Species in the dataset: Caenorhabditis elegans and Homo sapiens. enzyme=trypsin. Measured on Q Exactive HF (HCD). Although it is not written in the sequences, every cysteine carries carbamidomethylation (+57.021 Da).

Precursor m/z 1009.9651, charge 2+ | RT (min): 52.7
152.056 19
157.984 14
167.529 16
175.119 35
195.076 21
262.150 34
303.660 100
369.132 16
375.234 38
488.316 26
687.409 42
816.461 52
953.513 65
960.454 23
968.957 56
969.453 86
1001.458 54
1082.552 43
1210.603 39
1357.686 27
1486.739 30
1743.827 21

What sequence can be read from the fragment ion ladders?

In neutral form, the 2+ precursor at m/z 1009.9651 has a mass of 2017.916 Da.

y-ion ladder, read starting at the C-terminus, from H2O plus a proton (19.018):
y1 175.119: +156.101 = R
y2 262.150: +87.031 = S
y3 375.234: +113.084 = L/I
y4 488.316: +113.082 = L/I
y6 687.409: +199.093 = a gap, perhaps A + Q
y7 816.461: +129.052 = E
y8 953.513: +137.052 = H
y9 1082.552: +129.039 = E
y10 1210.603: +128.051 = Q
y11 1357.686: +147.083 = F
y12 1486.739: +129.053 = E
y14 1743.827: +257.088 = a gap, perhaps C(+57.02) + P, or E + Q
Remaining mass between the last y ion and MH+: 275.10 = a gap, perhaps M(+15.99) + Q

Result: {275.10}{257.088}EFQEHE{199.093}LLSR, incomplete where a mass is shown. Read L as L or I.

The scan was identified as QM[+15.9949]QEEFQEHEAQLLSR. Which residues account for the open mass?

Gap 275.10 -> QM[+15.9949] (275.094)
Gap 257.088 -> QE (257.101)
Gap 199.093 -> AQ (199.096)
Total: 2017.916 Da calculated, 2017.916 Da from the precursor.

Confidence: very high, 99%
Identified fragments: y1 (175.119), y2 (262.150), y3 (375.234), y4 (488.316), y6 (687.409), y7 (816.461), y8 (953.513), y9 (1082.552), y10 (1210.603), y11 (1357.686), y12 (1486.739), y14 (1743.827), prec-NH3^2+ (1001.458)